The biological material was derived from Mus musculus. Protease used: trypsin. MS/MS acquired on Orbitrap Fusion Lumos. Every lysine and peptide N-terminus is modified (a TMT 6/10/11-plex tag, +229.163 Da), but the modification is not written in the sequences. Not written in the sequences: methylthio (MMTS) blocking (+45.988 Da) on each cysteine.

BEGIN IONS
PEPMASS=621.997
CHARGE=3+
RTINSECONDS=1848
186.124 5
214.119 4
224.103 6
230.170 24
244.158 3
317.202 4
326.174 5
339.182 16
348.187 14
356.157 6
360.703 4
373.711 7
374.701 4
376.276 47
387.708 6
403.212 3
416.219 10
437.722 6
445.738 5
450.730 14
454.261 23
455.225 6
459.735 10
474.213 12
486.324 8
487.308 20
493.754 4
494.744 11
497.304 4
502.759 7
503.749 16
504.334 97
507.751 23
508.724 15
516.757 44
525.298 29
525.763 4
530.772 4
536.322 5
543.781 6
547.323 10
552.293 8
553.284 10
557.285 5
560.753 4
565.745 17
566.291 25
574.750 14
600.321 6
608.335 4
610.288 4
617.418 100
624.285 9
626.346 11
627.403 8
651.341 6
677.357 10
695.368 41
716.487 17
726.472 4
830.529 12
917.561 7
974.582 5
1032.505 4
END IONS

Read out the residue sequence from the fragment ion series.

The 3+ precursor at m/z 621.997 corresponds to a neutral mass of 1862.969 Da.

Reading the y ions from the C-terminus, with water plus a proton (19.018) as the start:
y1 376.276: +357.258 = K(+229.16)
y2 504.334: +128.058 = Q
y3 617.418: +113.084 = L/I
y4 716.487: +99.069 = V
y5 830.529: +114.042 = N
y6 917.561: +87.032 = S
y7 974.582: +57.021 = G
Subtracting the last y ion from MH+: 889.39 = a gap, not read here

We read the b series from the N-terminus, starting from a proton (1.007):
b1 317.202: +316.195 = S with the terminal +229.16
b2 454.261: +137.059 = H
b3 525.298: +71.037 = A
b4 626.346: +101.048 = T

From b 626.346, y 974.582 and the neutral mass: 264.06 = a gap, not read here

Sequence with mass gaps: SHAT<264.06>GSNVLQK. Mass does not tell L from I, so L stands for either.

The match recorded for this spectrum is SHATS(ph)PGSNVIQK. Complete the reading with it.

264.06: S(ph)P, 264.051 by calculation
The whole peptide comes to 1862.966 Da, against 1862.969 measured.

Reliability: very high, 98%
Ion assignments:
617.418: y3
504.334: y2
376.276: y1
695.368: b5-H3PO4
525.298: b3
230.170: cleaved tag
454.261: b2
487.308: y2-NH3
716.487: y4
565.745: b9-H2O²⁺
508.724: b8-H2O²⁺
348.187: b5-H3PO4²⁺
574.750: b9²⁺
474.213: b7²⁺
830.529: y5
626.346: b4
624.285: b10²⁺
486.324: y2-H2O
917.561: y6
356.157: internal PGSN
455.225: internal PGSNV
974.582: y7
536.322: y8²⁺
186.124: internal NV-CO
525.763: b9-H3PO4²⁺
317.202: b1
497.304: a3
608.335: b4-H2O
214.119: internal NV
244.158: y2-NH3²⁺